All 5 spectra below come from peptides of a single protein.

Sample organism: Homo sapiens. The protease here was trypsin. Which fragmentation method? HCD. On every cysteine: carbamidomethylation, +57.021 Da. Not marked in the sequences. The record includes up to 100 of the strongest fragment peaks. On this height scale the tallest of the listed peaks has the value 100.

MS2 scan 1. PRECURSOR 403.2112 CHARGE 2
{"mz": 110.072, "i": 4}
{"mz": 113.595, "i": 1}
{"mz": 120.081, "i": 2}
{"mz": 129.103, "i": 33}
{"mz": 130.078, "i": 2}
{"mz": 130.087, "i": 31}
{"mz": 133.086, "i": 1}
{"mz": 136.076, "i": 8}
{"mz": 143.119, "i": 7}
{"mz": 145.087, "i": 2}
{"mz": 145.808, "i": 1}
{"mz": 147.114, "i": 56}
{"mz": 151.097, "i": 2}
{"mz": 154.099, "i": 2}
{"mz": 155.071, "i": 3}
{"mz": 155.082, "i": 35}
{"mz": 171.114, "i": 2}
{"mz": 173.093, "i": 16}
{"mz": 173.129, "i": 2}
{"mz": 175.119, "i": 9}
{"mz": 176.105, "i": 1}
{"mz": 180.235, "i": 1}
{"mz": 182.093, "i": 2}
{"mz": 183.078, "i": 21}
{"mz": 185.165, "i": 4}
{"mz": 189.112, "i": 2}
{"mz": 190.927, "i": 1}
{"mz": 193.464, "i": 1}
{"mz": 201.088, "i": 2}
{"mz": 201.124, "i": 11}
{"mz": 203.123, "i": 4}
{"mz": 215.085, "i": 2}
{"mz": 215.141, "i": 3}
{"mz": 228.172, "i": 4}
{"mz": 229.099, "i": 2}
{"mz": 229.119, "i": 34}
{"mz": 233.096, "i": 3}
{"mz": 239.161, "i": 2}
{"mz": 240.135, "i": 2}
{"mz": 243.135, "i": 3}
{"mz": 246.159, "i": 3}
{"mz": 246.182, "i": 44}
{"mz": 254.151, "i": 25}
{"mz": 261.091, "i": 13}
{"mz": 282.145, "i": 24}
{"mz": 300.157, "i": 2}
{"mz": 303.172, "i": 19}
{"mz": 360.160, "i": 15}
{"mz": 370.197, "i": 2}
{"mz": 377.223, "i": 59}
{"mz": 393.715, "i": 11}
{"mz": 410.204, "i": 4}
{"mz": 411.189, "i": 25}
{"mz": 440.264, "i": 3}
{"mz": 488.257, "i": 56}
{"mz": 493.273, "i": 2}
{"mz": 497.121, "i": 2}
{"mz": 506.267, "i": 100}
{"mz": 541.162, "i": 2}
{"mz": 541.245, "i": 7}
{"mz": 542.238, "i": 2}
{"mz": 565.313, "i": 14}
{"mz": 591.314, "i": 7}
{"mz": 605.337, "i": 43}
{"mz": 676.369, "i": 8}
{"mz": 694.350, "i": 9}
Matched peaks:
| m/z | ion |
|---|---|
| 147.114 | y(1) +K |
| 246.182 | y(2) +V |
| 377.223 | y(3) +M |
| 506.267 | y(4) +E |
| 605.337 | y(5) +V |
| 303.172 | y(5)^2+ |
| 676.369 | y(6) +A |
| 201.088 | b(2) +Q(deam)A |
| 300.157 | b(3) +V |
| 129.103 | y(1)-18 |
| 130.087 | y(1)-17 |
| 228.172 | y(2)-18 |
| 488.257 | y(4)-18 |
| 183.078 | b(2)-18 |
| 282.145 | b(3)-18 |
| 411.189 | b(4)-18 |
| 173.093 | a(2) |
| 143.119 | int(AV-28) |
| 171.114 | int(AV) |
| 201.124 | int(VE-28) |
| 229.119 | int(VE) |
| 233.096 | int(EM-28) |
| 261.091 | int(EM) |
| 360.160 | int(VEM) |
Likeliest peptide: Q(deam)AVEMVK, probability 99%

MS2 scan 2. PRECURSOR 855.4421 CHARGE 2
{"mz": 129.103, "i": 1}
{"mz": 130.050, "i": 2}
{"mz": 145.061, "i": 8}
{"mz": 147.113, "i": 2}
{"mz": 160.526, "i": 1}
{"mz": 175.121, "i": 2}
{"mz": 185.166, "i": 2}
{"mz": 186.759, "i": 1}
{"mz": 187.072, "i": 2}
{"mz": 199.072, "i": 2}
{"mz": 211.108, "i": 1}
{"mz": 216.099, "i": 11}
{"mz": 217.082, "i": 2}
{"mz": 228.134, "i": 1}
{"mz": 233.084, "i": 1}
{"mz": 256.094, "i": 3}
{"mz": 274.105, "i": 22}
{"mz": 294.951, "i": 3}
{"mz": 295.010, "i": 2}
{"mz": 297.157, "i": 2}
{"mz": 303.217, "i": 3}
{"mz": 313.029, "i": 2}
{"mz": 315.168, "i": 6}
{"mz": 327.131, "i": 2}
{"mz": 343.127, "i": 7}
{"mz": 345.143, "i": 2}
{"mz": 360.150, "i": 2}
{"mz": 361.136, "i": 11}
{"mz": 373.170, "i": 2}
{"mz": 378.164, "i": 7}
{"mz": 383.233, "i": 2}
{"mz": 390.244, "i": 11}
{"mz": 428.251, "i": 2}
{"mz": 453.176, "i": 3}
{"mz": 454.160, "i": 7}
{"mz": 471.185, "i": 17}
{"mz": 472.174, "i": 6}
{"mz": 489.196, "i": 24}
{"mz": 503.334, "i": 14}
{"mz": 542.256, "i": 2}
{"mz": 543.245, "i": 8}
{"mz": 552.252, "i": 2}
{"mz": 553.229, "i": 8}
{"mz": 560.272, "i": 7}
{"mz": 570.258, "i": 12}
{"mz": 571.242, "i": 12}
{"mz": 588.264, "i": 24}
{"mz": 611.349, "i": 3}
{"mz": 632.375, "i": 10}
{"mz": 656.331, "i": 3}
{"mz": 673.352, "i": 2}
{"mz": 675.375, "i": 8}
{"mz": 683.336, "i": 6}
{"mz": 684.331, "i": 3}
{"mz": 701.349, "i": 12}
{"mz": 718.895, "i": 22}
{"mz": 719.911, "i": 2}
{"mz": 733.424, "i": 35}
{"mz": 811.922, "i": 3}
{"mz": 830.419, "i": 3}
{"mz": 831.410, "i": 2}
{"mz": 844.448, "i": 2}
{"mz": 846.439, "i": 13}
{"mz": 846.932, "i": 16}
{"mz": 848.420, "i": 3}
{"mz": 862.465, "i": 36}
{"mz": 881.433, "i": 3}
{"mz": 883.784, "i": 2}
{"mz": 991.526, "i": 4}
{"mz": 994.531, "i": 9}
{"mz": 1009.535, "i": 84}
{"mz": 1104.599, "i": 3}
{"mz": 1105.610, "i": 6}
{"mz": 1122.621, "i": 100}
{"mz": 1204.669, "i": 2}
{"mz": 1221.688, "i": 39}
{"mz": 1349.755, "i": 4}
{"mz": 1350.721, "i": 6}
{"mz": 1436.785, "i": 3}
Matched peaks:
| m/z | ion |
|---|---|
| 147.113 | y(1) +K |
| 303.217 | y(2) +R |
| 390.244 | y(3) +S |
| 503.334 | y(4) +I |
| 632.375 | y(5) +E |
| 733.424 | y(6) +T |
| 862.465 | y(7) +E |
| 1009.535 | y(8) +F |
| 1122.621 | y(9) +L |
| 1221.688 | y(10) +V |
| 611.349 | y(10)^2+ |
| 1349.755 | y(11) +Q |
| 675.375 | y(11)^2+ |
| 1436.785 | y(12) +S |
| 718.895 | y(12)^2+ |
| 811.922 | y(14)^2+ +GE |
| 145.061 | b(2) +SG |
| 274.105 | b(3) +E |
| 361.136 | b(4) +S |
| 489.196 | b(5) +Q |
| 588.264 | b(6) +V |
| 701.349 | b(7) +L |
| 848.420 | b(8) +F |
| 129.103 | y(1)-18 |
| 844.448 | y(7)-18 |
| 991.526 | y(8)-18 |
| 1104.599 | y(9)-18 |
| 1204.669 | y(10)-17 |
| 256.094 | b(3)-18 |
| 343.127 | b(4)-18 |
| 471.185 | b(5)-18 |
| 472.174 | b(5)-17 |
| 570.258 | b(6)-18 |
| 571.242 | b(6)-17 |
| 683.336 | b(7)-18 |
| 560.272 | a(6) |
| 673.352 | a(7) |
| 846.439 | precursor-18^2+ |
| 846.932 | precursor-17^2+ |
| 187.072 | int(GE) |
| 199.072 | int(ES-18) |
| 216.099 | int(SQ) |
| 217.082 | int(ES) |
| 228.134 | int(QV) |
| 297.157 | int(SQV-18) |
| 315.168 | int(SQV) |
| 327.131 | int(ESQ-18) |
| 345.143 | int(ESQ) |
| 428.251 | int(SQVL) |
Likeliest peptide: SGESQVLFETEISRK, probability 99%

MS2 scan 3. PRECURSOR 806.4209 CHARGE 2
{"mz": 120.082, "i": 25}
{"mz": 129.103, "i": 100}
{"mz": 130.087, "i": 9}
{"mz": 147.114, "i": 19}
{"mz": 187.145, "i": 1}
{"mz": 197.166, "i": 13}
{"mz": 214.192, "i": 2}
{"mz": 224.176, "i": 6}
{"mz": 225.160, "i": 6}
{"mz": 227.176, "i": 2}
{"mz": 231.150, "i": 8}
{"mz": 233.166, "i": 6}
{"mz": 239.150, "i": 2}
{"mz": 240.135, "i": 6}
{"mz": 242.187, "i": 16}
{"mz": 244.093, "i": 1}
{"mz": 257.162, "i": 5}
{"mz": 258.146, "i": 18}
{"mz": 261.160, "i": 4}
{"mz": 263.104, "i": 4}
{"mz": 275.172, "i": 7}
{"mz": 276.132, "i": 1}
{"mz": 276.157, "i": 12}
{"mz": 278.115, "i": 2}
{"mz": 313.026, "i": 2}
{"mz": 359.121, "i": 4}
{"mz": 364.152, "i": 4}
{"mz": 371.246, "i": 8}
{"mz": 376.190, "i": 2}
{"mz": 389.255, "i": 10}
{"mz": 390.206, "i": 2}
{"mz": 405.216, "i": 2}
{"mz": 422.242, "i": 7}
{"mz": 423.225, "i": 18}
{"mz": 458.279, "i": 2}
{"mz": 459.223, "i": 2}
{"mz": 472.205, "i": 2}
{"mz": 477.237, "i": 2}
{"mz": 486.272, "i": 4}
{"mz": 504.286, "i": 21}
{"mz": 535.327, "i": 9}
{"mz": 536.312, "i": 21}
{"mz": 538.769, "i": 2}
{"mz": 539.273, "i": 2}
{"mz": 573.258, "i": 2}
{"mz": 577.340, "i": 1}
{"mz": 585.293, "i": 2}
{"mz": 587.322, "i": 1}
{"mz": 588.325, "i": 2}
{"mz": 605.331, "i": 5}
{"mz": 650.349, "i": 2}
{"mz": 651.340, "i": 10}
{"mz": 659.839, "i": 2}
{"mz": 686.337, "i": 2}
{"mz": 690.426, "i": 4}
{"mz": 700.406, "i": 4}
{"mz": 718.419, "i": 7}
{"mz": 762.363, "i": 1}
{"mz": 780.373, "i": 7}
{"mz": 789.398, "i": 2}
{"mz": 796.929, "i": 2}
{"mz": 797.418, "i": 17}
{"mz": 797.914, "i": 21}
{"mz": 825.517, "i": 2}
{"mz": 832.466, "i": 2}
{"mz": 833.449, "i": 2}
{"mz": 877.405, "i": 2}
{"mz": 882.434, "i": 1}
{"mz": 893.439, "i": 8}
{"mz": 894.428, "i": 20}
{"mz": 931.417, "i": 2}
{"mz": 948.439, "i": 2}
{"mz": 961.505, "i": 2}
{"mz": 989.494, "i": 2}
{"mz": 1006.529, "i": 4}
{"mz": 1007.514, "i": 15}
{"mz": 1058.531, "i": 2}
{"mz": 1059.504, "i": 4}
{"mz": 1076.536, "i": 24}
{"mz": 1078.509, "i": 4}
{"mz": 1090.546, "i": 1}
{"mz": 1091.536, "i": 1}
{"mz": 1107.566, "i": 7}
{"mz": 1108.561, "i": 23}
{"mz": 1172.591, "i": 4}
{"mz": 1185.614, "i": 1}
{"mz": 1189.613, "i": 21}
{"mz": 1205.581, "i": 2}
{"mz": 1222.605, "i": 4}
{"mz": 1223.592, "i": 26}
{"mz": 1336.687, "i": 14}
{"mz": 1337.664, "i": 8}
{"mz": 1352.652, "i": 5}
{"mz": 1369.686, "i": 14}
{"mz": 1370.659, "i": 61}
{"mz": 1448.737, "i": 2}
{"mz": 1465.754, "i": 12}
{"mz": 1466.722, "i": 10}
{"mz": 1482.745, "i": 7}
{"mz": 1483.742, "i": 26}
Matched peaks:
| m/z | ion |
|---|---|
| 147.114 | y(1) +K |
| 276.157 | y(2) +Q(deam) |
| 423.225 | y(3) +F |
| 536.312 | y(4) +L |
| 651.340 | y(5) +D |
| 780.373 | y(6) +E |
| 894.428 | y(7) +N |
| 1007.514 | y(8) +L |
| 1108.561 | y(9) +T |
| 1223.592 | y(10) +D |
| 1370.659 | y(11) +F |
| 1483.742 | y(12) +L |
| 242.187 | b(2) +KL |
| 389.255 | b(3) +F |
| 504.286 | b(4) +D |
| 605.331 | b(5) +T |
| 718.419 | b(6) +L |
| 832.466 | b(7) +N |
| 961.505 | b(8) +E |
| 1076.536 | b(9) +D |
| 538.769 | b(9)^2+ |
| 1189.613 | b(10) +L |
| 1336.687 | b(11) +F |
| 129.103 | y(1)-18 |
| 130.087 | y(1)-17 |
| 258.146 | y(2)-18 |
| 405.216 | y(3)-18 |
| 762.363 | y(6)-18 |
| 877.405 | y(7)-17 |
| 989.494 | y(8)-18 |
| 1090.546 | y(9)-18 |
| 1091.536 | y(9)-17 |
| 1205.581 | y(10)-18 |
| 1352.652 | y(11)-18 |
| 1466.722 | y(12)-17 |
| 224.176 | b(2)-18 |
| 225.160 | b(2)-17 |
| 371.246 | b(3)-18 |
| 486.272 | b(4)-18 |
| 587.322 | b(5)-18 |
| 700.406 | b(6)-18 |
| 1058.531 | b(9)-18 |
| 1059.504 | b(9)-17 |
| 1172.591 | b(10)-17 |
| 659.839 | b(11)-18^2+ |
| 214.192 | a(2) |
| 577.340 | a(5) |
| 690.426 | a(6) |
| 797.418 | precursor-18^2+ |
| 797.914 | precursor-17^2+ |
| 233.166 | int(LF-28) |
| 244.093 | int(NE) |
| 261.160 | int(LF) |
| 263.104 | int(FD) |
| 359.121 | int(NED) |
| 364.152 | int(FDT) |
| 376.190 | int(LFD) |
| 390.206 | int(LFQ(deam)) |
| 472.205 | int(LNED) |
| 477.237 | int(LFDT) |
| 120.082 | F immonium |
| 539.273 | b(9)^2+ M+1 |
Likeliest peptide: KLFDTLNEDLFQ(deam)K, probability 99%

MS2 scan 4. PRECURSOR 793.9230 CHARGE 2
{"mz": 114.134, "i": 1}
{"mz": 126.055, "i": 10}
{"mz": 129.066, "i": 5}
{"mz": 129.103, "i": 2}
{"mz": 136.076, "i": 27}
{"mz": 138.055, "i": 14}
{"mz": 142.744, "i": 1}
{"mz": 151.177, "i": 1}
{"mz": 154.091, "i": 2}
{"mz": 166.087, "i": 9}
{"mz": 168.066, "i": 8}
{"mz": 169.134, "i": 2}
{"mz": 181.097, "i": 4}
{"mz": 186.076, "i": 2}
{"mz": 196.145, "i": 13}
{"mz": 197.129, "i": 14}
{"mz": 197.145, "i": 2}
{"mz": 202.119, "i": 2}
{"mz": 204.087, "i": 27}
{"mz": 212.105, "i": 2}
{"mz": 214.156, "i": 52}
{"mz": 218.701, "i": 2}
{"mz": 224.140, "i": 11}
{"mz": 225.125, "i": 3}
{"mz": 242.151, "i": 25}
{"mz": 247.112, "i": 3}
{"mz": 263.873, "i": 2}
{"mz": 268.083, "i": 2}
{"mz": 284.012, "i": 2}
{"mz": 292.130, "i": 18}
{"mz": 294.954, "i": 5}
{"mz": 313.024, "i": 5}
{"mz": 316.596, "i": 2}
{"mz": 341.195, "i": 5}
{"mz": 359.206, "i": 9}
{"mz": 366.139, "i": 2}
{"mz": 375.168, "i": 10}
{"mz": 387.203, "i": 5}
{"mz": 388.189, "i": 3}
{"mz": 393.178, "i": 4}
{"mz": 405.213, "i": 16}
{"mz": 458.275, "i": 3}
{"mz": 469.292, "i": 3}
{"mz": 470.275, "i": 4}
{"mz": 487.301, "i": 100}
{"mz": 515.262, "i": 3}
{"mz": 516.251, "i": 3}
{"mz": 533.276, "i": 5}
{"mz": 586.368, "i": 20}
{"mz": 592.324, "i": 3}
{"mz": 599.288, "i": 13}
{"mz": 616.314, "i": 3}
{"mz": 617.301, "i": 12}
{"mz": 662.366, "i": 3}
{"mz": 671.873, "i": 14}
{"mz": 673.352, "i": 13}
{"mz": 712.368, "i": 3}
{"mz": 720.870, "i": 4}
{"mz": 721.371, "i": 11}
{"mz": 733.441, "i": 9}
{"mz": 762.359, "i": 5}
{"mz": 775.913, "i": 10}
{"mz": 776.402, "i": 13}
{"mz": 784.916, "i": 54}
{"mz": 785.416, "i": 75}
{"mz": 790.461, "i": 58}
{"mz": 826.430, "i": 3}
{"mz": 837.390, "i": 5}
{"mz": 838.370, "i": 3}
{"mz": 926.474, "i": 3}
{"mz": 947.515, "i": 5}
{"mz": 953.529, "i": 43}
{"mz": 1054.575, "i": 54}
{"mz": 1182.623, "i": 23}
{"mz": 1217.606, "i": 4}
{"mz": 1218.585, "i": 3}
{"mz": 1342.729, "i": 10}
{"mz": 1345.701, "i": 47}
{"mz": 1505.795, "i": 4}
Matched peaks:
| m/z | ion |
|---|---|
| 487.301 | y(4) |
| 586.368 | y(5) +V |
| 733.441 | y(6) +F |
| 790.461 | y(7) +G |
| 953.529 | y(8) +Y |
| 1054.575 | y(9) +T |
| 1182.623 | y(10) +Q |
| 1345.701 | y(11) +Y |
| 673.352 | y(11)^2+ |
| 242.151 | b(2) +QI |
| 405.213 | b(3) +Y |
| 533.276 | b(4) +Q |
| 720.870 | b(12)^2+ |
| 129.103 | y(1)-18 |
| 469.292 | y(4)-18 |
| 470.275 | y(4)-17 |
| 721.371 | y(12)-17^2+ |
| 224.140 | b(2)-18 |
| 225.125 | b(2)-17 |
| 387.203 | b(3)-18 |
| 388.189 | b(3)-17 |
| 515.262 | b(4)-18 |
| 516.251 | b(4)-17 |
| 616.314 | b(5)-18 |
| 617.301 | b(5)-17 |
| 837.390 | b(7)-17 |
| 712.368 | b(12)-17^2+ |
| 214.156 | a(2) |
| 784.916 | precursor-18^2+ |
| 785.416 | precursor-17^2+ |
| 169.134 | int(VP-28) |
| 197.129 | int(VP) |
| 292.130 | int(YQ) |
| 341.195 | int(PSR) |
| 375.168 | int(YQT-18) |
| 393.178 | int(YQT) |
| 136.076 | Y immonium |
Likeliest peptide: QIYQTYGFVPSRK, probability 99%

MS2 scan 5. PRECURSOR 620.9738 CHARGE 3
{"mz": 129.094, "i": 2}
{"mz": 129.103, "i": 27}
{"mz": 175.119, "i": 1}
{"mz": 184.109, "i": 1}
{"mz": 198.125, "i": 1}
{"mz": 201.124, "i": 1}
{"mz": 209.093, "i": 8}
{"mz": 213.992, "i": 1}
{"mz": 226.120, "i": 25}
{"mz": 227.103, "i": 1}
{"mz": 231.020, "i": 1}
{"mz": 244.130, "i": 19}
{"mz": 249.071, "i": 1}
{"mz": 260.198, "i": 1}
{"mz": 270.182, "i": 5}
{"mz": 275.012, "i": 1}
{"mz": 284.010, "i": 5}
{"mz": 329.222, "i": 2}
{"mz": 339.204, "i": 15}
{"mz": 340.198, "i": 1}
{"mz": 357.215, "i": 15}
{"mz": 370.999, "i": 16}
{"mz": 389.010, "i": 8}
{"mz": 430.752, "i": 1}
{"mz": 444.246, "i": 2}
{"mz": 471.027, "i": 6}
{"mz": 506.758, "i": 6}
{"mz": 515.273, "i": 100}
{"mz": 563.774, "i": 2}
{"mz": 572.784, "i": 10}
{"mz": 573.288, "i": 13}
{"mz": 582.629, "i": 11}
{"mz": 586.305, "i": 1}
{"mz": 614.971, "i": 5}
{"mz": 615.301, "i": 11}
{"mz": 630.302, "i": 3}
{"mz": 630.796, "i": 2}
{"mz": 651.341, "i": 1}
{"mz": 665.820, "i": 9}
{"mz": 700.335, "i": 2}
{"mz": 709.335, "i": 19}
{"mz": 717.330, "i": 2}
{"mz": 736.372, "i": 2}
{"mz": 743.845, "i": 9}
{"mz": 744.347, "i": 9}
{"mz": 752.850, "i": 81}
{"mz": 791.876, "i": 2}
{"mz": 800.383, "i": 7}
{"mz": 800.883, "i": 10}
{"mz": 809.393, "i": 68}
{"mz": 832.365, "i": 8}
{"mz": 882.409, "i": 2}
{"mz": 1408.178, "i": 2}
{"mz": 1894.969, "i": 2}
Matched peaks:
| m/z | ion |
|---|---|
| 175.119 | y(1) +R |
| 736.372 | y(7) |
| 515.273 | y(9)^2+ +HR |
| 572.784 | y(10)^2+ +D |
| 630.302 | y(11)^2+ +D |
| 665.820 | y(12)^2+ +A |
| 709.335 | y(13)^2+ +S |
| 752.850 | y(14)^2+ +S |
| 809.393 | y(15)^2+ +L |
| 582.629 | y(16)^3+ +K |
| 244.130 | b(2) +DK |
| 357.215 | b(3) +L |
| 444.246 | b(4) +S |
| 832.365 | b(8) |
| 506.758 | y(9)-17^2+ |
| 563.774 | y(10)-18^2+ |
| 700.335 | y(13)-18^2+ |
| 743.845 | y(14)-18^2+ |
| 744.347 | y(14)-17^2+ |
| 800.383 | y(15)-18^2+ |
| 800.883 | y(15)-17^2+ |
| 226.120 | b(2)-18 |
| 227.103 | b(2)-17 |
| 339.204 | b(3)-18 |
| 329.222 | a(3) |
| 614.971 | precursor-18^3+ |
| 615.301 | precursor-17^3+ |
| 201.124 | int(LS) |
| 573.288 | y(10)^2+ M+1 |
Likeliest peptide: DKLSSADDHRVNSGFGR, probability 99%

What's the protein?
Heat shock 70 kDa protein 13 (HSPA13, P48723).

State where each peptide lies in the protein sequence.
QIYQTYGFVPSRK (270-282), QAVEMVK (290-296), DKLSSADDHRVNSGFGR (331-347), SGESQVLFETEISRK (354-368), KLFDTLNEDLFQK (368-380).

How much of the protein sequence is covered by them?
In residues: 64 of 471, or 14%.